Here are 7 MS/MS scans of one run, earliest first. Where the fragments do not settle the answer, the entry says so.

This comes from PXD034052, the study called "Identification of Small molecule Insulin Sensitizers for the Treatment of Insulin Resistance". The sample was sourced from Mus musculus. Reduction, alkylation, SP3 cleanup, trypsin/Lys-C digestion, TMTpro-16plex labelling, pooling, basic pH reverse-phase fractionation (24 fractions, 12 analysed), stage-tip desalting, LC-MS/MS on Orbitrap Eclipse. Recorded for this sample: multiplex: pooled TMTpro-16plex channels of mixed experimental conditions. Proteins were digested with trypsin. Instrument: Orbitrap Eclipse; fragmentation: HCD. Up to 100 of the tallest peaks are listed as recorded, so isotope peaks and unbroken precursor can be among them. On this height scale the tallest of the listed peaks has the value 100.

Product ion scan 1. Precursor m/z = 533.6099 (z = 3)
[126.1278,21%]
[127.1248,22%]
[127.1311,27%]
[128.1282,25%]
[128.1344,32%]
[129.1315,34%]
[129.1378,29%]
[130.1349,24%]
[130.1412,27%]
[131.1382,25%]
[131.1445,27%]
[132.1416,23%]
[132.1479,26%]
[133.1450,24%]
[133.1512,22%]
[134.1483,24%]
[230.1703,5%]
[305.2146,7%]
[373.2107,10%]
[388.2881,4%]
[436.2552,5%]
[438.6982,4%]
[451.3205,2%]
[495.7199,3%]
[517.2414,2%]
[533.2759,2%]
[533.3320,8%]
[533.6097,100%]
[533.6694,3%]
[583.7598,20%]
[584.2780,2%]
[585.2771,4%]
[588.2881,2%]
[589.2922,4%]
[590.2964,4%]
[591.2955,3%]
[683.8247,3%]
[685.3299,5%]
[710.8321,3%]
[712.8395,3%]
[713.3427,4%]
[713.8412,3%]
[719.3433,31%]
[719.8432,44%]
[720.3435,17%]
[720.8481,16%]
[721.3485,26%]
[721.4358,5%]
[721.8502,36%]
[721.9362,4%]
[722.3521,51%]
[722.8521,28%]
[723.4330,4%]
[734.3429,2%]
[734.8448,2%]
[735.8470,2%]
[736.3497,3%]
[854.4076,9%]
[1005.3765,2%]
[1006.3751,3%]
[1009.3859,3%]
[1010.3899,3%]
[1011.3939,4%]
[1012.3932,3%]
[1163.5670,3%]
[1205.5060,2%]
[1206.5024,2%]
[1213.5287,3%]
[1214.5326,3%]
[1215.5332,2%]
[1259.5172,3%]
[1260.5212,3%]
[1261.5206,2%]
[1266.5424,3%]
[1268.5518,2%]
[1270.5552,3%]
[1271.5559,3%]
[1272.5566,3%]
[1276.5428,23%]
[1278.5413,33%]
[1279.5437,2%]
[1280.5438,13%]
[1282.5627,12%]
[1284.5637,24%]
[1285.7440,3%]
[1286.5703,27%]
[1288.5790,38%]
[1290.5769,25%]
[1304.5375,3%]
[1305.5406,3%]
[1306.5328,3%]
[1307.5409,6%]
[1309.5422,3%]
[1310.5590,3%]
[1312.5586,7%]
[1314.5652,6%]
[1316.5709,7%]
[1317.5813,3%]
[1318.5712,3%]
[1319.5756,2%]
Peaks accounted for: 451.32 [y1 +K(tmtpro)] | 723.43 [y4 +NAS] | 1163.57 [y8] | 436.26 [b1 +(tmtpro)-M] | 533.61 [p 3+] | 305.21 [intact tag] | 126.13 [reporter] | 127.12 [reporter] | 127.13 [reporter] | 128.13 [reporter] | 128.13 [reporter] | 129.13 [reporter] | 129.14 [reporter] | 130.13 [reporter] | 130.14 [reporter] | 131.14 [reporter] | 131.14 [reporter] | 132.14 [reporter] | 132.15 [reporter] | 133.15 [reporter] | 133.15 [reporter] | 134.15 [reporter]
Interpretation: (tmtpro)-MTAMDNASK(tmtpro), carrying a sodium ion in place of a proton (+21.982 Da) at an undetermined site - 0.40

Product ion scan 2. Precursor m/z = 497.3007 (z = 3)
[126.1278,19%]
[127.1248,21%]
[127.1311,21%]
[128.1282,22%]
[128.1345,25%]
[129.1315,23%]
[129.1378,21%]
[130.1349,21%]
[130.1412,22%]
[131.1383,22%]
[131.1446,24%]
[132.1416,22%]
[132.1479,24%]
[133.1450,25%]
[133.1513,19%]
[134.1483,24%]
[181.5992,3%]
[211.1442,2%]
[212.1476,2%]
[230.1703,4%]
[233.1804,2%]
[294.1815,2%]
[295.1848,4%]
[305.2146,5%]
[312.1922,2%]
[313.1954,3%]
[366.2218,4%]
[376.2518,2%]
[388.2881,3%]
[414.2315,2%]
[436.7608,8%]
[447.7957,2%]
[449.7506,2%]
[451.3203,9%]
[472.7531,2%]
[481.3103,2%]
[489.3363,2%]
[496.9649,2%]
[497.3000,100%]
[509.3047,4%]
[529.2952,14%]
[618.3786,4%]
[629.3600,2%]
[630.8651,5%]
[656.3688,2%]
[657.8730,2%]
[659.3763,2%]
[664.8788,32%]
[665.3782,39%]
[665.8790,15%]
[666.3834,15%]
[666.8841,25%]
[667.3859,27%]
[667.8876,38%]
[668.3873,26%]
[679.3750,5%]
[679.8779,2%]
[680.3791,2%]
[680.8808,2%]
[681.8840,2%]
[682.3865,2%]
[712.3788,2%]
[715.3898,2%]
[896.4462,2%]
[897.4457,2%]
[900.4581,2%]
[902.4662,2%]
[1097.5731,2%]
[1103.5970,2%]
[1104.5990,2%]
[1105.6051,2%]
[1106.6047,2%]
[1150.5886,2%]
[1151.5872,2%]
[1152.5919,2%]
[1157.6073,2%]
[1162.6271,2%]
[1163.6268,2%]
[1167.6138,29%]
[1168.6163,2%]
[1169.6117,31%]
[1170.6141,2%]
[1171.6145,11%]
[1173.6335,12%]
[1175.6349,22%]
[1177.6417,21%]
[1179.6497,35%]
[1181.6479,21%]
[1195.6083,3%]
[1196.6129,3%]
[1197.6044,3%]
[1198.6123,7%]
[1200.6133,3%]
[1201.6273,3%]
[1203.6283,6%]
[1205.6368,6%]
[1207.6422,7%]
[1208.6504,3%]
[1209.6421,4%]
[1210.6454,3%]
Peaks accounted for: no assignments
Interpretation: unidentified

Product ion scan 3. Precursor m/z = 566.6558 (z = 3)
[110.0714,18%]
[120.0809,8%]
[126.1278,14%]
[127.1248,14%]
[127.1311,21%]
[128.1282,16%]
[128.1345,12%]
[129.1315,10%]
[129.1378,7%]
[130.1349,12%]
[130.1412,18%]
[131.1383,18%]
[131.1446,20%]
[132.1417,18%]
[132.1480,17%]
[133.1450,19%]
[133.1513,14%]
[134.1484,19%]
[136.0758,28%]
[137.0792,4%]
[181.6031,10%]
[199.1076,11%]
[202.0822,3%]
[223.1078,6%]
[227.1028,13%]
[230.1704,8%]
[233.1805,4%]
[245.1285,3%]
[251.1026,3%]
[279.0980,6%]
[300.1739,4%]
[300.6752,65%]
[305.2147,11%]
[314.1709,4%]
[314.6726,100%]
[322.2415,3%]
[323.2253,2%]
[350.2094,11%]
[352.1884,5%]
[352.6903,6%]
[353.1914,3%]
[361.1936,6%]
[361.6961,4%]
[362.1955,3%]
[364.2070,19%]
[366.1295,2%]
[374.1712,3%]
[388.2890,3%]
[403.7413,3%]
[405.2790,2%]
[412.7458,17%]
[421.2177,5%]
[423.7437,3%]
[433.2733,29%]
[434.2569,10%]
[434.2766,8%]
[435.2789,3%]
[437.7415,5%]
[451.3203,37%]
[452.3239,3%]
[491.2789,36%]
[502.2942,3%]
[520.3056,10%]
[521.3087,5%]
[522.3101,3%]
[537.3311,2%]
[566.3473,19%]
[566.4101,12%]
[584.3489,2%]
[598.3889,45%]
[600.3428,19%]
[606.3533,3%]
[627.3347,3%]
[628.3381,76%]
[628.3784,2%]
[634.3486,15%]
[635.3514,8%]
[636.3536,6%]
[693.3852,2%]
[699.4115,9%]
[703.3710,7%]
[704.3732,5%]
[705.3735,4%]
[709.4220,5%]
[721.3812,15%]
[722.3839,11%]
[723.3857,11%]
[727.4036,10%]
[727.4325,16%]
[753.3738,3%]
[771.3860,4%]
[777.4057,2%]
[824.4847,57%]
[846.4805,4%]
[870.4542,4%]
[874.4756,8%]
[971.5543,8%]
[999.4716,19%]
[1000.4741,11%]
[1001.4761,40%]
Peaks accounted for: 451.32 [y1 +K(tmtpro)] | 598.39 [y2 +F] | 727.43 [y3 +E] | 824.48 [y4 +P] | 412.75 [y4 2+] | 971.55 [y5 +F] | 434.26 [b1 +(tmtpro)-E] | 491.28 [b2 +G] | 628.34 [b3 +H] | 314.67 [b3 2+] | 727.40 [b4 +V] | 364.21 [b4 2+] | 874.48 [b5 +F] | 437.74 [b5 2+] | 709.42 [y3-H2O] | 403.74 [y4-H2O 2+] | 600.34 [a3] | 699.41 [a4] | 846.48 [a5] | 199.11 [int PE-CO] | 227.10 [int PE] | 245.13 [int FP] | 374.17 [int FPE] | 110.07 [Imm-H] | 120.08 [Imm-F] | 305.21 [intact tag] | 126.13 [reporter] | 127.12 [reporter] | 127.13 [reporter] | 128.13 [reporter] | 128.13 [reporter] | 129.13 [reporter] | 129.14 [reporter] | 130.13 [reporter] | 130.14 [reporter] | 131.14 [reporter] | 131.14 [reporter] | 132.14 [reporter] | 132.15 [reporter] | 133.15 [reporter] | 133.15 [reporter] | 134.15 [reporter] | 452.32 [y1 M+1]
Interpretation: (tmtpro)-EGHVFPEFK(tmtpro) - 0.99
Modified residues: a TMTpro tag on the N-terminus and a TMTpro tag on K9; Monoisotopic mass: 1696.9434 Da; Backbone bonds with an ion: 8 of 8; Organism: Mus musculus

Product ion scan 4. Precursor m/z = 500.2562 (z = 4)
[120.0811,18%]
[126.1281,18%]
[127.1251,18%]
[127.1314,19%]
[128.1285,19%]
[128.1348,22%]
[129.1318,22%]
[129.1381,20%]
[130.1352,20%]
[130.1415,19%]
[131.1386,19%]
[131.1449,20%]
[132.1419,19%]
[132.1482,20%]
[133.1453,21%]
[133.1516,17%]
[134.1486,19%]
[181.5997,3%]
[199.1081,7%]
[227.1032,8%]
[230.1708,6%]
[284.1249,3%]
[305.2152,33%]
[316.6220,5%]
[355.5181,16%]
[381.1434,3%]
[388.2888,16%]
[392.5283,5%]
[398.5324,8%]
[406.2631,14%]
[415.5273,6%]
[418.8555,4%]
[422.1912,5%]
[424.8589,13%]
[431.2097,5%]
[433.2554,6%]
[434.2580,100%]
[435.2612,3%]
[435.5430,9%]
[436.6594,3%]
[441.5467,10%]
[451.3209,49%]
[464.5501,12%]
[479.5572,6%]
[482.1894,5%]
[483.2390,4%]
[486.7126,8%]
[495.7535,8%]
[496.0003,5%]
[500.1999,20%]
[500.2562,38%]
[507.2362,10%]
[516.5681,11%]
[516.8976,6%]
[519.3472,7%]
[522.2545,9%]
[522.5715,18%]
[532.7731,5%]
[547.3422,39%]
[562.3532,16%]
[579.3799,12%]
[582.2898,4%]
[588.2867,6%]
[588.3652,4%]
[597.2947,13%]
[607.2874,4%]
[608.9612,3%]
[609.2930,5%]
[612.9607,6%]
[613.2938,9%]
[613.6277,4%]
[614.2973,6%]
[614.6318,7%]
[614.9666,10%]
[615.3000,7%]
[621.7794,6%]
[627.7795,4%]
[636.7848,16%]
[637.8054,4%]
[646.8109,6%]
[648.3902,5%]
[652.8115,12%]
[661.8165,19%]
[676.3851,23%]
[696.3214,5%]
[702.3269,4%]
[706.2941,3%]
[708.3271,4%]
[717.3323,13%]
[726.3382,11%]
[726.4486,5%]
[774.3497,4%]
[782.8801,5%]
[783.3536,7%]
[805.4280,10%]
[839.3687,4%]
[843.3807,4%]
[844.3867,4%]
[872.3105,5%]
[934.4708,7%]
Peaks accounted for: no assignments
Interpretation: unknown

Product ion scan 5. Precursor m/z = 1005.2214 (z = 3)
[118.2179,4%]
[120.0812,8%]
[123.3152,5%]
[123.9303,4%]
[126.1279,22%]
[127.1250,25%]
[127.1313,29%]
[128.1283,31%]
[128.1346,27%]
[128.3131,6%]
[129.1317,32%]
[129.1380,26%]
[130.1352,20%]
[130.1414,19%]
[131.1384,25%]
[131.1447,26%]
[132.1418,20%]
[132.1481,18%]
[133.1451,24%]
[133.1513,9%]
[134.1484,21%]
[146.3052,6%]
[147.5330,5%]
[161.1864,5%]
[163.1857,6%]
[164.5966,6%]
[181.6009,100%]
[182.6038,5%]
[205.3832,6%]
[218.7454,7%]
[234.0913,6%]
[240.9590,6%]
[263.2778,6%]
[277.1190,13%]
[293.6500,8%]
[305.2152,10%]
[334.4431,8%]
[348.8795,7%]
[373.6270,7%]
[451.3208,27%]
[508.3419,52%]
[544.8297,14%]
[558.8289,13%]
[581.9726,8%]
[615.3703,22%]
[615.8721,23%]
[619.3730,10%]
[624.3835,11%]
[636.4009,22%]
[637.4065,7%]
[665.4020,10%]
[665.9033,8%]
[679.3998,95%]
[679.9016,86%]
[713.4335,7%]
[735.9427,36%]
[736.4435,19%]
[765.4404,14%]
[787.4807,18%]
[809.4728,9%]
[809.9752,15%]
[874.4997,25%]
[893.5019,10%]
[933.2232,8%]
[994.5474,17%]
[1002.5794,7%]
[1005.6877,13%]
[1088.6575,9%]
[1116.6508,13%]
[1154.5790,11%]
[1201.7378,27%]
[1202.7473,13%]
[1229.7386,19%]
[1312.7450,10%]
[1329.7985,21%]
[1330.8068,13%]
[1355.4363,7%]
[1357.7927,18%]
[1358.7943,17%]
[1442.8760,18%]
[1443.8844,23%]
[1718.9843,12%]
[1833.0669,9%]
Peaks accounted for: 451.32 [y1 +K(tmtpro)] | 508.34 [y2 +G] | 636.40 [y3 +Q] | 765.44 [y4 +E] | 893.50 [y5 +Q] | 994.55 [y6 +T] | 1154.58 [y7 +C(cam)] | 1116.65 [b8] | 558.83 [b8 2+] | 1229.74 [b9 +L] | 615.37 [b9 2+] | 1357.79 [b10 +Q] | 679.40 [b10 2+] | 735.94 [b11 2+ +I] | 809.47 [b12 2+ +F] | 619.37 [y3-NH3] | 787.48 [b4-NH3] | 1088.66 [a8] | 1201.74 [a9] | 1329.80 [a10] | 277.12 [int FE] | 120.08 [Imm-F] | 305.22 [intact tag] | 126.13 [reporter] | 127.13 [reporter] | 127.13 [reporter] | 128.13 [reporter] | 128.13 [reporter] | 129.13 [reporter] | 129.14 [reporter] | 130.14 [reporter] | 130.14 [reporter] | 131.14 [reporter] | 131.14 [reporter] | 132.14 [reporter] | 132.15 [reporter] | 133.15 [reporter] | 133.15 [reporter] | 134.15 [reporter] | 615.87 [b9 2+ M+1] | 637.41 [y3 M+1] | 679.90 [b10 2+ M+1] | 736.44 [b11 2+ M+1] | 809.98 [b12 2+ M+1] | 1202.75 [a9 M+1] | 1330.81 [a10 M+1] | 1358.79 [b10 M+1]
Interpretation: (tmtpro)-FRPVPGSALQIFELC(cam)TQEQGK(tmtpro) - 0.99
Modified residues: a TMTpro tag on the N-terminus, carbamidomethylation on C15 and a TMTpro tag on K21; Monoisotopic mass: 3012.6352 Da; Backbone bonds with an ion: 12 of 20; Organism: Mus musculus

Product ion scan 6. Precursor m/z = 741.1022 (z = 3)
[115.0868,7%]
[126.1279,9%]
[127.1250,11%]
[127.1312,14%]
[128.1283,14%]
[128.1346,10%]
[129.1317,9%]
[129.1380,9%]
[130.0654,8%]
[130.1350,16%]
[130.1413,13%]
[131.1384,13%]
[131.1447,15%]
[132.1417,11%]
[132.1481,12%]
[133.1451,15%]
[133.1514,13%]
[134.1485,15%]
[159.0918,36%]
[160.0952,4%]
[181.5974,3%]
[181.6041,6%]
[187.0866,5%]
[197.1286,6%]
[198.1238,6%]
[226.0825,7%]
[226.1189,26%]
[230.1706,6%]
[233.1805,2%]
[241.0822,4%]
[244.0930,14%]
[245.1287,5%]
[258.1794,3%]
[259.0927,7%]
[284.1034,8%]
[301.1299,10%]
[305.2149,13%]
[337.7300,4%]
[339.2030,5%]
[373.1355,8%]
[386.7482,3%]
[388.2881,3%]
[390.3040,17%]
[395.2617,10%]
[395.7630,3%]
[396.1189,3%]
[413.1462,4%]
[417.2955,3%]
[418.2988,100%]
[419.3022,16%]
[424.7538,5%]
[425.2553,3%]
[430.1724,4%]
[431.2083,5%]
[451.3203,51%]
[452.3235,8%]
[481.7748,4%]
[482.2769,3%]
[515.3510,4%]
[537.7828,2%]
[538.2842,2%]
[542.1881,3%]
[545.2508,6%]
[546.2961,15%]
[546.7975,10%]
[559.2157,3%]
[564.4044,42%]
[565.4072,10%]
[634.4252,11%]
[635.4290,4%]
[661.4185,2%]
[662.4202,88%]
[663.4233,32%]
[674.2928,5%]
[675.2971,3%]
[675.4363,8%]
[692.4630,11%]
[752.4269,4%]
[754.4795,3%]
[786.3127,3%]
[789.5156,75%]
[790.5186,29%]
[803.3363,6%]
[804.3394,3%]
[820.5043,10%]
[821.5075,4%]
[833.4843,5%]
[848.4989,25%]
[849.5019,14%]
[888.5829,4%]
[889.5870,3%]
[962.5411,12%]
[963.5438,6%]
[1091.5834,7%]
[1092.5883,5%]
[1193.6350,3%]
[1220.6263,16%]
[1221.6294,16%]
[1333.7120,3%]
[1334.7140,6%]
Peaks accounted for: 451.32 [y1 +K(tmtpro)] | 564.40 [y2 +I] | 692.46 [y3 +Q] | 789.52 [y4 +P] | 395.26 [y4 2+] | 888.58 [y5 +V] | 418.30 [b1 +(tmtpro)-L] | 515.35 [b2 +P] | 662.42 [b3 +F] | 848.50 [b4 +W] | 962.54 [b5 +N] | 1091.58 [b6 +E] | 1220.63 [b7 +E] | 1333.71 [b8 +I] | 675.44 [y3-NH3] | 386.75 [y4-NH3 2+] | 390.30 [a1] | 634.43 [a3] | 820.50 [a4] | 197.13 [int VP] | 198.12 [int PQ-CO] | 226.08 [int NE-H2O] | 226.12 [int PQ] | 241.08 [int EE-H2O] | 244.09 [int NE] | 245.13 [int PF] | 259.09 [int EE] | 301.13 [int WN] | 339.20 [int PQI] | 373.14 [int NEE] | 430.17 [int WNE] | 431.21 [int PFW] | 545.25 [int PFWN] | 559.22 [int WNEE] | 674.29 [int PFWNE] | 803.34 [int PFWNEE] | 159.09 [Imm-W] | 305.21 [intact tag] | 126.13 [reporter] | 127.13 [reporter] | 127.13 [reporter] | 128.13 [reporter] | 128.13 [reporter] | 129.13 [reporter] | 129.14 [reporter] | 130.14 [reporter] | 130.14 [reporter] | 131.14 [reporter] | 131.14 [reporter] | 132.14 [reporter] | 132.15 [reporter] | 133.15 [reporter] | 133.15 [reporter] | 134.15 [reporter] | 160.10 [Imm-W M+1] | 395.76 [y4 2+ M+1] | 419.30 [b1 M+1] | 452.32 [y1 M+1] | 565.41 [y2 M+1] | 635.43 [a3 M+1] | 663.42 [b3 M+1] | 675.30 [int PFWNE M+1] | 790.52 [y4 M+1] | 804.34 [int PFWNEE M+1] | 821.51 [a4 M+1] | 849.50 [b4 M+1] | 889.59 [y5 M+1] | 963.54 [b5 M+1] | 1092.59 [b6 M+1] | 1221.63 [b7 M+1]
Interpretation: (tmtpro)-LPFWNEEIVPQIK(tmtpro) - 0.99
Modified residues: a TMTpro tag on the N-terminus and a TMTpro tag on K13; Monoisotopic mass: 2220.2804 Da; Backbone bonds with an ion: 12 of 12; Organism: Mus musculus

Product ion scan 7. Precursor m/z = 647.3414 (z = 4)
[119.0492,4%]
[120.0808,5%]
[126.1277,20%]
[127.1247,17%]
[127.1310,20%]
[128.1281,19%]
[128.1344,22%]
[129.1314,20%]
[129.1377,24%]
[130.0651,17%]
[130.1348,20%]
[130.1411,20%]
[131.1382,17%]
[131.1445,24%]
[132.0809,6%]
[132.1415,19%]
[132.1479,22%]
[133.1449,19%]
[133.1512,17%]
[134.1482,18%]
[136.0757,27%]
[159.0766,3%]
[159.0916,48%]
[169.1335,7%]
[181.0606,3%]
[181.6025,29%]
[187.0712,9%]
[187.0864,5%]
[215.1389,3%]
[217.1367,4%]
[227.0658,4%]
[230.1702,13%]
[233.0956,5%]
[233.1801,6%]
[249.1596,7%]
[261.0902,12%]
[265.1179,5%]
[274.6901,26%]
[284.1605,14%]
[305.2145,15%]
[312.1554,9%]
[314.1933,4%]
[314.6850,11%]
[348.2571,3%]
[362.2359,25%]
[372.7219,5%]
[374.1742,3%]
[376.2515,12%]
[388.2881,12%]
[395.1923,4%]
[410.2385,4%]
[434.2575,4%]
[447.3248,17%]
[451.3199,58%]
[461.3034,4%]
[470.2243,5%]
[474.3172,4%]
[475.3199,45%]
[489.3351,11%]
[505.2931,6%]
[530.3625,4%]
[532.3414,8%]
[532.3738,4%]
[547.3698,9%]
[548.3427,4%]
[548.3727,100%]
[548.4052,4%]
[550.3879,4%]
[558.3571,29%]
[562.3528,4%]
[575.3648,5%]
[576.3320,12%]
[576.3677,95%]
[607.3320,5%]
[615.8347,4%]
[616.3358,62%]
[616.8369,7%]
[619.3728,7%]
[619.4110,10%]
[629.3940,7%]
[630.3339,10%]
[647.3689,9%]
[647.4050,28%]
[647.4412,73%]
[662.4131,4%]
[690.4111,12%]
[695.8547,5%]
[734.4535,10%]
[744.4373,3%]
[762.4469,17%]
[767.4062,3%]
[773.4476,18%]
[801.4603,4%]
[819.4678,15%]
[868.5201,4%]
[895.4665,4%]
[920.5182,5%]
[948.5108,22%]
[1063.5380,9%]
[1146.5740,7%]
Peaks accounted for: 451.32 [y1 +K(tmtpro)] | 548.37 [y2 +P] | 274.69 [y2 2+] | 662.41 [y3 +N] | 773.45 [y4 +E(-h2o)] | 362.24 [b1 +(tmtpro)-G] | 475.32 [b2 +I] | 576.37 [b3 +T] | 762.45 [b4 +W] | 819.47 [b5 +G] | 948.51 [b6 +E] | 1063.54 [b7 +D] | 530.36 [y2-H2O] | 868.52 [y5-H2O] | 558.36 [b3-H2O] | 744.44 [b4-H2O] | 801.46 [b5-H2O] | 1146.57 [b8-H2O] | 447.32 [a2] | 734.45 [a4] | 920.52 [a6] | 159.08 [int GE-CO] | 187.07 [int GE] | 215.14 [int IT] | 233.10 [int ME-CO] | 261.09 [int ME] | 374.17 [int LME] | 136.08 [Imm-Y] | 159.09 [Imm-W] | 305.21 [intact tag] | 126.13 [reporter] | 127.12 [reporter] | 127.13 [reporter] | 128.13 [reporter] | 128.13 [reporter] | 129.13 [reporter] | 129.14 [reporter] | 130.13 [reporter] | 130.14 [reporter] | 131.14 [reporter] | 131.14 [reporter] | 132.14 [reporter] | 132.15 [reporter] | 133.14 [reporter] | 133.15 [reporter] | 134.15 [reporter]
Interpretation: (tmtpro)-GITWGEDTLMEYLE(-h2o)NPK(tmtpro) - 0.70; else (tmtpro)-GITWGEDT(-h2o)LMEYLENPK(tmtpro) - 0.15
Same sequence; the site is what is uncertain.
Organism: Mus musculus